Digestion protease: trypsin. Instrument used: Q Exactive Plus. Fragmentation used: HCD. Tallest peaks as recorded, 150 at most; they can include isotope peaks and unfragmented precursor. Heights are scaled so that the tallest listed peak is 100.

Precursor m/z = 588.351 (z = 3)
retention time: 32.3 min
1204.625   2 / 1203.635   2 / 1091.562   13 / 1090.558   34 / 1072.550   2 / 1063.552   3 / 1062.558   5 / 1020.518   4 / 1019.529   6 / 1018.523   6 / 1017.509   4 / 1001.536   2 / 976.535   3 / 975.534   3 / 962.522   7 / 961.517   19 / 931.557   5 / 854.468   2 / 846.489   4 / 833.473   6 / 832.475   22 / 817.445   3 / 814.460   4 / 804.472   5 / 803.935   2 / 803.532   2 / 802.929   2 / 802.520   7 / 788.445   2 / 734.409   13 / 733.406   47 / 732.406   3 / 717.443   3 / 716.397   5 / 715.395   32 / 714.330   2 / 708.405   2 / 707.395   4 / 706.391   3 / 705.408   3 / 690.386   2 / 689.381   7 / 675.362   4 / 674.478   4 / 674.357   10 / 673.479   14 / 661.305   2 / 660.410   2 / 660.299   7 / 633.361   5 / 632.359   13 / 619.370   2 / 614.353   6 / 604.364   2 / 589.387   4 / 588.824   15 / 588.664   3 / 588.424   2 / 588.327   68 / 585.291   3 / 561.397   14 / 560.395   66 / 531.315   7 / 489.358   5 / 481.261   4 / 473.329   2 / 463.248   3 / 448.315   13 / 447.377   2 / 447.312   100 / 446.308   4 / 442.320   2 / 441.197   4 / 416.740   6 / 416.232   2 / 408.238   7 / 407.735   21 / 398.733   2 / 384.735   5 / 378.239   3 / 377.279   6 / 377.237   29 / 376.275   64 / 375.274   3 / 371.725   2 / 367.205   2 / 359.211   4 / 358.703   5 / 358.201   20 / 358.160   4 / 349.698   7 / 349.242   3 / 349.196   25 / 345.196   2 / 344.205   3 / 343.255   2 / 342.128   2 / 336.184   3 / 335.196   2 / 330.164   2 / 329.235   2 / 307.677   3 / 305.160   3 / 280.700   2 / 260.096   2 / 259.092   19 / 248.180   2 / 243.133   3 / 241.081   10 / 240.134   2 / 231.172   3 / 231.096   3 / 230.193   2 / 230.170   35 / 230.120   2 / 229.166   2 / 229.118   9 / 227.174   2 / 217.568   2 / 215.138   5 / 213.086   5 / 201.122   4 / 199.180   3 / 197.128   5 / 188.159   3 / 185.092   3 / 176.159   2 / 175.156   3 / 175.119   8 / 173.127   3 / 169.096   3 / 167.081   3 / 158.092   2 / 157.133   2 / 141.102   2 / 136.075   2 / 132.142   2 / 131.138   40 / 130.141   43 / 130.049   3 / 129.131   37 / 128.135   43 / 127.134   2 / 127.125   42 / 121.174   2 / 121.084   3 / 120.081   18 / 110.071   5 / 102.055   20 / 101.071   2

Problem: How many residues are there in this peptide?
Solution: Number of residues: 12.

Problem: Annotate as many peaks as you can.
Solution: 102.06: immonium E; 120.08: immonium F; 121.08: immonium F M+1; 127.13: reporter; 127.13: reporter; 128.14: reporter; 129.13: reporter; 130.14: reporter; 131.14: reporter; 132.14: reporter M+1; 173.13: internal TV-CO; 199.18: internal IL-CO; 201.12: internal TV; 215.14: internal EI-CO; 227.17: internal IL; 229.12: internal VE; 230.12: internal VE M+1; 230.17: intact tag; 231.10: internal EE-CO; 231.17: intact tag M+1; 241.08: internal EE-H2O; 243.13: internal EI; 259.09: internal EE; 260.10: internal EE M+1; 280.70: y3++; 330.16: internal TVE; 349.24: a1; 358.16: internal VEE; 376.28: y1; 377.24: b1; 377.28: y1 M+1; 378.24: b1 M+1; 447.31: y2; 448.32: y2 M+1; 531.32: b3; 560.40: y3; 561.40: y3 M+1; 604.36: a4; 614.35: b4-H2O; 632.36: b4; 633.36: b4 M+1; 673.48: y4; 674.48: y4 M+1; 705.41: a5; 715.40: b5-H2O; 716.40: b5-H2O M+1; 733.41: b5; 734.41: b5 M+1; 802.52: y5; 814.46: b6-H2O; 832.48: b6; 833.47: b6 M+1; 931.56: y6; 961.52: b7; 962.52: b7 M+1; 1062.56: a8; 1063.55: a8 M+1; 1072.55: b8-H2O; 1090.56: b8; 1091.56: b8 M+1; 1203.64: b9

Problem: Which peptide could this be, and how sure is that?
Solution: (tmt)-FPGTTVEEILAK(tmt)
P(correct): 0.99